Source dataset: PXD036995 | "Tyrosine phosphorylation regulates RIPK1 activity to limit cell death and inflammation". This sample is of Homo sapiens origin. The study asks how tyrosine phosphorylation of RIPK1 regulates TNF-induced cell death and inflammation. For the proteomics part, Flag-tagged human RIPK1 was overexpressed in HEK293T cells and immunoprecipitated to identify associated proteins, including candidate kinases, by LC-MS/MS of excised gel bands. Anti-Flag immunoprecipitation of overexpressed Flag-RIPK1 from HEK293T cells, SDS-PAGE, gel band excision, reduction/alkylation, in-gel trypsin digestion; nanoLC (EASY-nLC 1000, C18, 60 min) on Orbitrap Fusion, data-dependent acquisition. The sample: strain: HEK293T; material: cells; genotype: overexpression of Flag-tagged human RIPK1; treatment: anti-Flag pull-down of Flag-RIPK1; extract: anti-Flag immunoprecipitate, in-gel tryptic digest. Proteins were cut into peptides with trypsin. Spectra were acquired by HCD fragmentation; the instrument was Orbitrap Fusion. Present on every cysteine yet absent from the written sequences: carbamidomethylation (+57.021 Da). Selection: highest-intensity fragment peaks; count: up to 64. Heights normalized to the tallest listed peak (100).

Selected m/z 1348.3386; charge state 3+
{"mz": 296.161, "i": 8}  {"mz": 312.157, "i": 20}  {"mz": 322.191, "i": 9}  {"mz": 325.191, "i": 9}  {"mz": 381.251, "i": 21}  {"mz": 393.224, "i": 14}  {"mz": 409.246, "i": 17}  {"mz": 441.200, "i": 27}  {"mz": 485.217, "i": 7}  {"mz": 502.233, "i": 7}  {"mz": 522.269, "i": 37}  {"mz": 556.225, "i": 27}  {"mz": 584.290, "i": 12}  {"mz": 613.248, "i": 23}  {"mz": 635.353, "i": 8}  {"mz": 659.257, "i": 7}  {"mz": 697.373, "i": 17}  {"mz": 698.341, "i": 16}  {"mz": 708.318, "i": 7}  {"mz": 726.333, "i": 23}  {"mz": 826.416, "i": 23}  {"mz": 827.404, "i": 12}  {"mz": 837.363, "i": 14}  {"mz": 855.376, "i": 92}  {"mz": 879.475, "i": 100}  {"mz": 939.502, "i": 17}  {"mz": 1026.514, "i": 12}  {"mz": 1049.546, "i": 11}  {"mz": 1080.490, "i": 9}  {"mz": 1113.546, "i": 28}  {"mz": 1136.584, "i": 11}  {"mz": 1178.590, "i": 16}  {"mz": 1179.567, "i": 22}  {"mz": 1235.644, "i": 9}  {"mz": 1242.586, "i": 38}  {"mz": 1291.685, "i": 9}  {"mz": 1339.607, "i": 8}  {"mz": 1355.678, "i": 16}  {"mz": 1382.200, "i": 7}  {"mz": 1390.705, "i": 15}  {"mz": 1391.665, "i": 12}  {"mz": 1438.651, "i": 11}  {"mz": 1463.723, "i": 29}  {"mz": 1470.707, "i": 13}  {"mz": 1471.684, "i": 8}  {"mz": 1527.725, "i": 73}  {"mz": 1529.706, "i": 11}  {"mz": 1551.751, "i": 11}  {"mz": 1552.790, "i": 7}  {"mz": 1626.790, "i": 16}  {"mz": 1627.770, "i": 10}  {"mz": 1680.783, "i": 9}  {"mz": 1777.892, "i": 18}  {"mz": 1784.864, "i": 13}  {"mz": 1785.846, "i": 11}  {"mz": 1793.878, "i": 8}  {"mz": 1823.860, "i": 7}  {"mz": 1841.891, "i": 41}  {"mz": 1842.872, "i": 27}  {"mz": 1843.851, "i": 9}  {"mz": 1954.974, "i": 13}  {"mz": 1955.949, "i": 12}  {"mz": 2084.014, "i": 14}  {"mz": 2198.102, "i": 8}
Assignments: 296.16 = b3; 312.16 = int PVD; 322.19 = y2; 325.19 = int PQV; 381.25 = a4; 393.22 = y3; 409.25 = b4; 441.20 = int PVDE; 485.22 = int PQVC; 502.23 = int CVIE; 522.27 = y4; 556.23 = int PVDED; 584.29 = int PQVCV; 613.25 = int PVDEDG; 635.35 = y5; 697.37 = int PQVCVI; 879.48 = y7; 1026.51 = y8; 1049.55 = y9-CH4SO; 1113.55 = y9; 1178.59 = y10-CH4SO; 1242.59 = y10; 1291.69 = y11-CH4SO; 1355.68 = y11; 1382.20 = y25-NH3(2+); 1390.71 = y25(2+); 1463.72 = y13-CH4SO; 1470.71 = y12; 1471.68 = b14-NH3; 1527.73 = y13; 1626.79 = y14; 1777.89 = y17-CH4SO; 1784.86 = y16; 1823.86 = y17-H2O; 1841.89 = y17; 1954.97 = y18; 2084.01 = y19
Peptide call: (-17.03)-QALIPVDEDGLEPQVCVIELGGTVGDIESM(+15.99)PFIEAFR, 99%
Mods: cyclisation to pyroglutamate on the N-terminus and oxidation on M30
Molecular formula: C179H280N42O60S2
Precursor mass error: +8.6 ppm
Explained intensity: 65%
Bonds covered: 19 of 36
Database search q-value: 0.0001
Protein's organism: Homo sapiens
Measured neutral mass: 4041.994 Da